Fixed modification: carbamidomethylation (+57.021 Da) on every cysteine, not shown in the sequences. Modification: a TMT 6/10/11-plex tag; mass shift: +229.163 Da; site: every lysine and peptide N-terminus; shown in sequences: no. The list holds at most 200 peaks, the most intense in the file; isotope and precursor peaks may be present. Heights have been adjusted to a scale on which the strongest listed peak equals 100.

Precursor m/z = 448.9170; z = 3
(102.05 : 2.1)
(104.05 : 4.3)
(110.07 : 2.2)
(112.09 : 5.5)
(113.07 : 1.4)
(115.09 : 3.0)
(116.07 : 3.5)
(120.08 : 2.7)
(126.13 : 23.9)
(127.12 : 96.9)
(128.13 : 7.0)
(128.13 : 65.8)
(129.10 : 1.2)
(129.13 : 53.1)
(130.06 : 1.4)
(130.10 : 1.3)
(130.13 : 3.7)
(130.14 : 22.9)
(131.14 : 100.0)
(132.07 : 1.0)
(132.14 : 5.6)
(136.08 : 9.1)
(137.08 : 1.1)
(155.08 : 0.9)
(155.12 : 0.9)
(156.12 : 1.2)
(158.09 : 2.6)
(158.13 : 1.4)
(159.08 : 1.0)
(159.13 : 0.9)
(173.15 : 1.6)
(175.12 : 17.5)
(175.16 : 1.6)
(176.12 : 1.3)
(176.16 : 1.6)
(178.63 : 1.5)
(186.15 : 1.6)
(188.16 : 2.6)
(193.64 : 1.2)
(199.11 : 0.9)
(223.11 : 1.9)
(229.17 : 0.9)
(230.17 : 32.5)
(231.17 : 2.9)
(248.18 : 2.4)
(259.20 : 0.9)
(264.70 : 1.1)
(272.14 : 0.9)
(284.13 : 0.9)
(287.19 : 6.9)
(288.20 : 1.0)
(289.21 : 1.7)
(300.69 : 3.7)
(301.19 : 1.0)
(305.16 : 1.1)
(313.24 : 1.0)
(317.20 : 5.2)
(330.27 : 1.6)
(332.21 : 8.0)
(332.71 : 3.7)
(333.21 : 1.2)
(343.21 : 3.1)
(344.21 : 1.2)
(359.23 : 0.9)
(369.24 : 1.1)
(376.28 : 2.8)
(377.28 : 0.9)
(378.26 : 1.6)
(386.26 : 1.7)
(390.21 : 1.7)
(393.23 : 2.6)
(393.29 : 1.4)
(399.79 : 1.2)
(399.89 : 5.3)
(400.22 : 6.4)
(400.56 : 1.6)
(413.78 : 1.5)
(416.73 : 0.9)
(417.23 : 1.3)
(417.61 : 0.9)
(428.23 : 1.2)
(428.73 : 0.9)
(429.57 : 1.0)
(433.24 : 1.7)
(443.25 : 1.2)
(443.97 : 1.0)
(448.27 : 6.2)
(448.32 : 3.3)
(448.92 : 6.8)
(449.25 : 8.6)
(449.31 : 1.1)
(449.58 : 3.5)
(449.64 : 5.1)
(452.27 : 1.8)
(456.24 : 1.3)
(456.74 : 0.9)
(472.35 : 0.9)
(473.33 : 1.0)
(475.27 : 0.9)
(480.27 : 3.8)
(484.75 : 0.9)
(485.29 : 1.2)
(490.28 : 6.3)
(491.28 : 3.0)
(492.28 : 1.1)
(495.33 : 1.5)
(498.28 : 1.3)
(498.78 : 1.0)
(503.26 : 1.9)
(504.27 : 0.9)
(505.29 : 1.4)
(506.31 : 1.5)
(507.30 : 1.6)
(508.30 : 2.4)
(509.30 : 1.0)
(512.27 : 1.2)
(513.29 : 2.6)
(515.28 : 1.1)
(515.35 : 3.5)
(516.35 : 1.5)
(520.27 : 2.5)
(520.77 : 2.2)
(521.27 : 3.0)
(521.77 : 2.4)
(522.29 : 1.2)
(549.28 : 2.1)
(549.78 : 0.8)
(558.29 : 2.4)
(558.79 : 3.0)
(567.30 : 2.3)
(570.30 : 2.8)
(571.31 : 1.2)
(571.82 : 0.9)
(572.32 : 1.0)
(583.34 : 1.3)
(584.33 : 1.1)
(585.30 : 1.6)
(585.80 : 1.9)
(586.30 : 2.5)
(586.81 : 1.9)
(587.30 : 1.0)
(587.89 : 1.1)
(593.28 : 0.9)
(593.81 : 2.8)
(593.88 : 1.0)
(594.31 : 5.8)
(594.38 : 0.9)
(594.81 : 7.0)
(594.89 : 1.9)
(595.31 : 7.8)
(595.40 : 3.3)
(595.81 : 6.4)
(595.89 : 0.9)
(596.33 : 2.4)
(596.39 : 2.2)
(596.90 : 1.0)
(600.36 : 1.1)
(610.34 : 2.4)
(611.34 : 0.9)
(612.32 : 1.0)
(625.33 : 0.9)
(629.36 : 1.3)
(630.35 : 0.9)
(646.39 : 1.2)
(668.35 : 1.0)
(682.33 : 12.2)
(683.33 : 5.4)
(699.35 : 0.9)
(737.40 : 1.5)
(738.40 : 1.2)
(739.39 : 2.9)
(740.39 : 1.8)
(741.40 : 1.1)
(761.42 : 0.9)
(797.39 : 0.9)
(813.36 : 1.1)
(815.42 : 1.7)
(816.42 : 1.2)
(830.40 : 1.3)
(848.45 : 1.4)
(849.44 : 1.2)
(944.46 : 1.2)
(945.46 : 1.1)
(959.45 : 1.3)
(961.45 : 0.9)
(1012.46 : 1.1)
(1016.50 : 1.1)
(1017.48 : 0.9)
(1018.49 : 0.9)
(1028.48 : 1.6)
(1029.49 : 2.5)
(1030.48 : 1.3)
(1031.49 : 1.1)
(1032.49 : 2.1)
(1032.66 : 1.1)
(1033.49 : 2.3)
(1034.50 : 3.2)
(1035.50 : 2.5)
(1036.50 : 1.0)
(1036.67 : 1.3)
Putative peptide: SYSDMKR
Chance of being right: 0.85
Mods: only the fixed ones
Elemental formula: C52[13C]8H99N13[15N]2O17S
Explained intensity: 65%
Cleavages seen: 6 of 6
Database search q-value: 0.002
Order not shown by the fragments: none
Labelled peaks:
104.05 → imm. M
112.09 → imm. R-NH3
126.13 → tag reporter
127.12 → tag reporter
128.13 → tag reporter
128.13 → tag reporter
129.13 → tag reporter
130.13 → tag reporter
130.14 → tag reporter
131.14 → tag reporter
132.14 → tag reporter iso1
136.08 → imm. Y
137.08 → imm. Y iso1
158.09 → y1-NH3
175.12 → y1
176.12 → y1 iso1
230.17 → whole tag
231.17 → whole tag iso1
289.21 → a1
317.20 → b1
332.21 → y3++
332.71 → y3++ iso1
333.21 → y3++ iso2
433.24 → y5++
443.25 → parent-NH3+++
448.92 → parent+++
449.25 → parent+++ iso1
449.58 → parent+++ iso2
452.27 → a2
480.27 → b2
515.35 → y2-NH3
516.35 → y2-NH3 iso1
549.28 → b3-H2O
567.30 → b3
646.39 → y3-NH3
682.33 → b4
683.33 → b4 iso1
761.42 → y4-NH3
813.36 → b5
848.45 → y5-NH3

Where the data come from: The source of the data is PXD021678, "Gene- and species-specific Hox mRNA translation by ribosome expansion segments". The biological source of the sample is Mus musculus. The study asks how a stem-loop in the 5' UTR of mouse Hoxa9 mRNA recruits ribosomes through rRNA expansion segment ES9S. RNA-protein complexes were pulled down with 4xS1m-aptamer fusion RNAs (Hoxa9 elements P3 and P4 in C3H/10T1/2 cell lysate; Hoxa9 IRES180 and an unrelated viral IRES in E11.5 embryo lysate) against an aptamer-only control, and quantified by TMT 6plex. Sample conditions: strain: C3H/10T1/2; material: cell lysate; extract: 4xS1m aptamer RNA pulldown, RNase A eluate. The digest was prepared with trypsin. Mass spectrometer LTQ Orbitrap Elite, fragmentation HCD.